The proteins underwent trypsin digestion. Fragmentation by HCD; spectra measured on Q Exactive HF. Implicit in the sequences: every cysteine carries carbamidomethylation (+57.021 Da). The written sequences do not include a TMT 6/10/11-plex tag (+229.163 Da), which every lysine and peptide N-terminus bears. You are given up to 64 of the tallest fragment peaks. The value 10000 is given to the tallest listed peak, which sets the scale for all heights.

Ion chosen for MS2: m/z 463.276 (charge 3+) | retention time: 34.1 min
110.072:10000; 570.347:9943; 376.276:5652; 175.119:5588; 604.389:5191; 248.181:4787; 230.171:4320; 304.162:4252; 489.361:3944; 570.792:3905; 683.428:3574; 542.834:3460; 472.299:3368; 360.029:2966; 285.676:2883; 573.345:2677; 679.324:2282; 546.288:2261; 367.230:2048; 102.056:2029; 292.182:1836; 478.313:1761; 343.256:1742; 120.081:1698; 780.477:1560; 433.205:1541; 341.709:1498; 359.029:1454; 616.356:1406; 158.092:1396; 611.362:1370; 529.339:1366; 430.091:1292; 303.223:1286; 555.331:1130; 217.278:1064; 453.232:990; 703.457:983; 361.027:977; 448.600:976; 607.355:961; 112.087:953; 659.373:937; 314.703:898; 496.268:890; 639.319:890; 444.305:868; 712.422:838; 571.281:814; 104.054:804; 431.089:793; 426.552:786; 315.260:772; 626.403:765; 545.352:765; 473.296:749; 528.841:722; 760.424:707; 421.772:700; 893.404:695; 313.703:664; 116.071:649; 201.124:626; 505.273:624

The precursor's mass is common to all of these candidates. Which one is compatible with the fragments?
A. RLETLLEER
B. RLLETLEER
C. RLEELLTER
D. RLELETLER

A fits best. Matching b and y ions: 11 for A, 8 for B, 6 for C and 6 for D.

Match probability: 0.98
Interpreted peaks: y1 175.12; y2 304.16; y3 433.21; y4 546.29; y5 659.37; y6 760.42; b3++ 314.70; b5++ 421.77; b6++ 478.31; b7++ 542.83; b8++ 607.36; y1-NH3 158.09; b4-NH3 712.42; Imm-E 102.06; Imm-R-NH3 112.09; cleaved tag 230.17